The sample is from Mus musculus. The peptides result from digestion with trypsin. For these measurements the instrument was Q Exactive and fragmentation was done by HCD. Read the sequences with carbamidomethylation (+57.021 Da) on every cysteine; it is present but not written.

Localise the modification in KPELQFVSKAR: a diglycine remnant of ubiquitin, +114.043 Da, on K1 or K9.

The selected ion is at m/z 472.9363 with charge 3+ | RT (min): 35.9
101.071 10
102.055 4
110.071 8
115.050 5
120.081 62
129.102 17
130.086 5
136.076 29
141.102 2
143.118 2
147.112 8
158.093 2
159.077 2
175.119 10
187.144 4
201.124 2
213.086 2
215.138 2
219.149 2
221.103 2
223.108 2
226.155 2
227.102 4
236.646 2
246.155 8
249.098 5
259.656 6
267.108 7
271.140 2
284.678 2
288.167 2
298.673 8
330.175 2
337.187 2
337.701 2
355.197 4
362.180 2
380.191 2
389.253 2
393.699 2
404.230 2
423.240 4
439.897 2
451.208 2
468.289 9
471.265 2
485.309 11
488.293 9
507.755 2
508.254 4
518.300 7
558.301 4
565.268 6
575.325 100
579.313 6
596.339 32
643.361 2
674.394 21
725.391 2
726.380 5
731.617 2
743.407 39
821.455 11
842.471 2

The modification resides on K9; written in full, KPELQFVSK[GG]AR. y4 at 575.325, b5 at 596.339 and b6 at 743.407: consistent with K9, not with K1.

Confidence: 99%
Ions assigned: Imm-Q = 101.071, Imm-E = 102.055, Imm-F = 120.081, y1-NH3 = 158.093, y1 = 175.119, b2 = 226.155, internal PE = 227.102, y2 = 246.155, y4^2 = 288.167, b5^2 = 298.673, internal SK[GG] = 330.175, b3-H2O = 337.187, y5^2 = 337.701, b3 = 355.197, y3-NH3 = 471.265, y3 = 488.293, y4-NH3 = 558.301, y4 = 575.325, b5-NH3 = 579.313, b5 = 596.339, y5 = 674.394, b6-H2O = 725.391, b6-NH3 = 726.380, b6 = 743.407, y6 = 821.455, b7 = 842.471